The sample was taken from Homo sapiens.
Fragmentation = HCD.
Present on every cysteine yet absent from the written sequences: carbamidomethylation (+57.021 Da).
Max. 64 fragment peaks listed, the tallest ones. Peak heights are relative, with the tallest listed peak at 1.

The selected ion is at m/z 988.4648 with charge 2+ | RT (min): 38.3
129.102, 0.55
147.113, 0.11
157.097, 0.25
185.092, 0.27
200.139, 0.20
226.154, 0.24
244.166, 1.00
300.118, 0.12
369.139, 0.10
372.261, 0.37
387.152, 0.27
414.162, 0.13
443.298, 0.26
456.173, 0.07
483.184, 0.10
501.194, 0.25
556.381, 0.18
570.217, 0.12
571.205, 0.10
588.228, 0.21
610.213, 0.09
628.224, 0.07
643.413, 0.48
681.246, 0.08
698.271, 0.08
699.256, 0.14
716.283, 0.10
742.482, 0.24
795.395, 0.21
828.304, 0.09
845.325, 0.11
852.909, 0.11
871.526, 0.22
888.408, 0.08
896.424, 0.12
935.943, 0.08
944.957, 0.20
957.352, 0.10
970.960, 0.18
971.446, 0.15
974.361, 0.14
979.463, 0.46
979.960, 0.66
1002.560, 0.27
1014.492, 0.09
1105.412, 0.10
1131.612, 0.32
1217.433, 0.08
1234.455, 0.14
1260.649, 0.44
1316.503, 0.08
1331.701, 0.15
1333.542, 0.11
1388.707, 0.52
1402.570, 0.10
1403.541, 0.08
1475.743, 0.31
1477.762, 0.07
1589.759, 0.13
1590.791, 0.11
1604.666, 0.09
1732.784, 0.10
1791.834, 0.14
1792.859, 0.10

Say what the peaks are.
* 129.102 = y1-H2O+
* 147.113 = y1+
* 157.097 = a2+
* 185.092 = b2+
* 200.139 = int AK
* 226.154 = y2-H2O+
* 244.166 = y2+
* 300.118 = int PSD
* 369.139 = b4-H2O+
* 372.261 = y3+
* 387.152 = b4+
* 414.162 = int PSDN
* 443.298 = y4+
* 483.184 = b5-H2O+
* 501.194 = b5+
* 556.381 = y5+
* 570.217 = b6-H2O+
* 571.205 = b6-NH3+
* 588.228 = b6+
* 628.224 = b7-NH3+
* 643.413 = y6+
* 698.271 = b8-H2O+
* 699.256 = b8-NH3+
* 716.283 = b8+
* 742.482 = y7+
* 795.395 = y15++
* 828.304 = b9-NH3+
* 845.325 = b9+
* 852.909 = y16++
* 871.526 = y8+
* 896.424 = y17++
* 935.943 = y18-H2O++
* 944.957 = y18++
* 957.352 = b10-NH3+
* 974.361 = b10+
* 979.463 = prec-H2O++
* 979.960 = prec-NH3++
* 1002.560 = y9+
* 1105.412 = b11+
* 1131.612 = y10+
* 1217.433 = b12-NH3+
* 1234.455 = b12+
* 1260.649 = y11+
* 1316.503 = b13-NH3+
* 1331.701 = y12+
* 1388.707 = y13+
* 1403.541 = b14-NH3+
* 1475.743 = y14+
* 1604.666 = b16+
* 1732.784 = b17+
* 1791.834 = y17+

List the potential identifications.
SPSDNSGAEEMEVSLAKPK
Conf.: firm, 99%

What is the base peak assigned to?
The ion y2+ accounts for m/z 244.166: the last 2 residues (PK), charge 1+.